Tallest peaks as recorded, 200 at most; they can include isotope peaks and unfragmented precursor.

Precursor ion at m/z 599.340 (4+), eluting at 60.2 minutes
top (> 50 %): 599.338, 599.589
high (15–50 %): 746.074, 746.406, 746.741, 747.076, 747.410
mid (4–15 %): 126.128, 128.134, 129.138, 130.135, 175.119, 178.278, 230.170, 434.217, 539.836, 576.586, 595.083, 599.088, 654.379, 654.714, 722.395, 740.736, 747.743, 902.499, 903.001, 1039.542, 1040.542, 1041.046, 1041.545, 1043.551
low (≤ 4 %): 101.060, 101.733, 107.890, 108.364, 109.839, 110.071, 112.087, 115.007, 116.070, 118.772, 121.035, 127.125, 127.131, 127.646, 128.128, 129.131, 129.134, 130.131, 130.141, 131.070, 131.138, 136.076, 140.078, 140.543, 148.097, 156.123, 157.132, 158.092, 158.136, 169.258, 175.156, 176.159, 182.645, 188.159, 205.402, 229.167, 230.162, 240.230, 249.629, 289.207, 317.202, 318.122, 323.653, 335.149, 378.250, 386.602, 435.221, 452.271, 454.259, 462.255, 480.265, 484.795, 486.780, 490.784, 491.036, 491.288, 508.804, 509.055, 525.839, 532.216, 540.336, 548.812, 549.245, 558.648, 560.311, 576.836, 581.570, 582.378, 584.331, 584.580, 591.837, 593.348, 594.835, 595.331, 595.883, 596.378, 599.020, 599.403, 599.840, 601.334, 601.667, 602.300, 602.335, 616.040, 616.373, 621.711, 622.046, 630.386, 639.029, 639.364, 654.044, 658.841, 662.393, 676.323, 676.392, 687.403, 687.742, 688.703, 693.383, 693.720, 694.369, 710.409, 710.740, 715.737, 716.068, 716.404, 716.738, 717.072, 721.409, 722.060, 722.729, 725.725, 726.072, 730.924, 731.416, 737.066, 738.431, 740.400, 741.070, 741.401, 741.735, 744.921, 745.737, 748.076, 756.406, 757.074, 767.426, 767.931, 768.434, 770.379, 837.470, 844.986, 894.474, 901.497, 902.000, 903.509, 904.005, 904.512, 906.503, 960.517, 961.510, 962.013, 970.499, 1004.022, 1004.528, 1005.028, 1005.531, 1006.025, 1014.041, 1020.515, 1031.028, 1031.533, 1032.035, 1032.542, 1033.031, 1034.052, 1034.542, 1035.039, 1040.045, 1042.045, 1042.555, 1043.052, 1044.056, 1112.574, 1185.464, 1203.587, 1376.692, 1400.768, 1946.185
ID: (tmt)-SYLQK(tmt)IC(cam)HK(tmt)DVC(cam)R
ID confidence: 0.99
Other possibilities: none
Modifications: a TMT 6/10/11-plex tag on the N-terminus, a TMT 6/10/11-plex tag on K5, carbamidomethylation on C7, a TMT 6/10/11-plex tag on K9 and carbamidomethylation on C12
Molecular formula: C96[13C]12H179N26[15N]3O27S2
Theoretical neutral mass: 2393.3280 Da
Matched intensity: 51%
Backbone bonds with an ion: 12 of 12
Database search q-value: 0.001
From protein: Complement C3 (LOC484960, A0A8C0P4C6)
Order not shown by the fragments: none
Fragment assignments:
m/z 599.338: prec⁴⁺
m/z 599.589: prec⁴⁺+i
m/z 654.379: b10³⁺
m/z 434.217: y3
m/z 128.134: reporter ion
m/z 129.138: reporter ion
m/z 130.135: reporter ion
m/z 230.170: whole tag
m/z 654.714: b10³⁺+i
m/z 126.128: reporter ion
m/z 1043.551: y6
m/z 595.083: prec-NH3⁴⁺
m/z 175.119: y1
m/z 539.836: b5²⁺
m/z 130.141: reporter ion
m/z 596.378: b6²⁺
m/z 127.131: reporter ion
m/z 131.138: reporter ion
m/z 599.840: prec⁴⁺+2i
m/z 593.348: b3
m/z 687.403: b11³⁺
m/z 480.265: b2
m/z 128.128: reporter ion
m/z 693.383: y12³⁺
m/z 639.029: y11³⁺
m/z 127.125: reporter ion
m/z 318.122: y2-NH3
m/z 658.841: y8²⁺
m/z 595.331: prec-NH3⁴⁺+i
m/z 1203.587: y7
m/z 317.202: b1
m/z 594.835: prec-H2O⁴⁺
m/z 676.392: b7²⁺
m/z 549.245: y4
m/z 901.497: y10²⁺
m/z 129.131: reporter ion
m/z 721.409: b4
m/z 687.742: b11³⁺+i
m/z 616.040: b9³⁺
m/z 693.720: y12³⁺+i
m/z 602.300: y7²⁺
m/z 906.503: y5
m/z 289.207: a1
m/z 558.648: y9³⁺
m/z 744.921: b8²⁺
m/z 768.434: int K(tmt)IC(cam)H
m/z 770.379: int C(cam)HK(tmt)D
m/z 601.334: y10³⁺
m/z 837.470: y9²⁺
m/z 616.373: b9³⁺+i
m/z 540.336: b5²⁺+i
m/z 639.364: y11³⁺+i
m/z 462.255: b2-H2O
m/z 532.216: y4-NH3
m/z 601.667: y10³⁺+i
m/z 599.403: int LQK(tmt)
m/z 435.221: y3+i
m/z 335.149: y2
m/z 130.131: reporter ion
m/z 158.092: y1-NH3
m/z 136.076: imm(Y)
m/z 452.271: a2
m/z 110.071: imm(H)
m/z 129.134: reporter ion
m/z 112.087: imm(R-NH3)

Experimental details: Species listed for the study: Canis lupus familiaris and Angiostrongylus vasorum. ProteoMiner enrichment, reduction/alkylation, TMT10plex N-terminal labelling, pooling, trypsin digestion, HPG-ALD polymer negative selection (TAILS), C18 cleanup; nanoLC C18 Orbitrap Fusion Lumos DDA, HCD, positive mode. Sample conditions: material: serum; health: healthy; tmt channels: Angiostrongylus vasorum ESP-treated and PBS control, 5 dogs each; extract: post-polymer N-terminal peptides (TAILS). The protease here was trypsin. The peptide ions were fragmented by HCD; the mass spectrometer was Orbitrap Fusion Lumos.